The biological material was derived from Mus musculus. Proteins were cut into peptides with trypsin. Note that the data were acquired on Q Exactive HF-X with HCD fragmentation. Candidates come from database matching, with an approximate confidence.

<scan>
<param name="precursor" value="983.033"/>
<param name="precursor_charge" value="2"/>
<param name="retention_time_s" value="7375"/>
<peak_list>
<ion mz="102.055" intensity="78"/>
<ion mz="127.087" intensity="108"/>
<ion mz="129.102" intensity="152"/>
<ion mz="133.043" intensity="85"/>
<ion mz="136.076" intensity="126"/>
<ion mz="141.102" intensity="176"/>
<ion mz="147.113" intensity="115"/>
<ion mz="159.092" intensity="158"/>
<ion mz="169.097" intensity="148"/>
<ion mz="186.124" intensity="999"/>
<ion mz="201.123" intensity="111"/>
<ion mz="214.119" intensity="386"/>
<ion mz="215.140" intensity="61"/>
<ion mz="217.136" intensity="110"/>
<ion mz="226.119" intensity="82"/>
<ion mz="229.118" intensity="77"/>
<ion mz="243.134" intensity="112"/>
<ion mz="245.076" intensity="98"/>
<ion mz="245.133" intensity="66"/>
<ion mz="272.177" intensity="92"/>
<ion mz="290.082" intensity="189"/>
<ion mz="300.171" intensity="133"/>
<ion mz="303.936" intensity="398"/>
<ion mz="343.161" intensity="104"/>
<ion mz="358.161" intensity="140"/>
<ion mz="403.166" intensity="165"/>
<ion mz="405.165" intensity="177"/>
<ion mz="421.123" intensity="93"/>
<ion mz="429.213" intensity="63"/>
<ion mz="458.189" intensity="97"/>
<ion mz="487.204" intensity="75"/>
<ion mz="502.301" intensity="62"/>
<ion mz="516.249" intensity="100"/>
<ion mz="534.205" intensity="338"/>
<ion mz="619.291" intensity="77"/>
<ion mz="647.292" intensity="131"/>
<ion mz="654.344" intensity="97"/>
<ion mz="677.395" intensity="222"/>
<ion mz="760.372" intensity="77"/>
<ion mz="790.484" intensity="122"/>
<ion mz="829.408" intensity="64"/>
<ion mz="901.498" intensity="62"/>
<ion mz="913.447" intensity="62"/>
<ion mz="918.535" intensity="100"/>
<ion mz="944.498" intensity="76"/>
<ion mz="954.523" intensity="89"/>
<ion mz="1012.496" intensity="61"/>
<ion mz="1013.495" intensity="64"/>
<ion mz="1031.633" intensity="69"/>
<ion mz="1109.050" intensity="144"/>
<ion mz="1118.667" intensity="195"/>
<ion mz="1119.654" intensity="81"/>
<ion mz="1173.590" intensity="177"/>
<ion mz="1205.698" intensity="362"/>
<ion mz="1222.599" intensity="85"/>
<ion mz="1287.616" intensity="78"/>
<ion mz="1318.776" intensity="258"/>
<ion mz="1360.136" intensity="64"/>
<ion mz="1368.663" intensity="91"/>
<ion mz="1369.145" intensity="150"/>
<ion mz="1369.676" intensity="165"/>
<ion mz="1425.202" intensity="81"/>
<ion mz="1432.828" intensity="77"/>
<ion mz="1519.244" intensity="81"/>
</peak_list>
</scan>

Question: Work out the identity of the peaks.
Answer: y1 at 147.113; y6 at 677.395; y7 at 790.484; y8 at 918.535; y9 at 1031.633; y10 at 1118.667; y11 at 1205.698; y12 at 1318.776; b2 at 245.133; b3 at 405.165; b4 at 534.205; b5 at 647.292; b6 at 760.372; y1-H2O at 129.102; y8-NH3 at 901.498; b7-H2O at 829.408; a2 at 217.136; a5 at 619.291; internal C[Carbamidomethyl]EI at 403.166; internal MC[Carbamidomethyl]E at 421.123; internal C[Carbamidomethyl]EIL at 516.249; imm. E at 102.055; imm. C(cam) at 133.043

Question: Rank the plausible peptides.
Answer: IMC[Carbamidomethyl]EILSSLQIGNFLVK, probability 0.99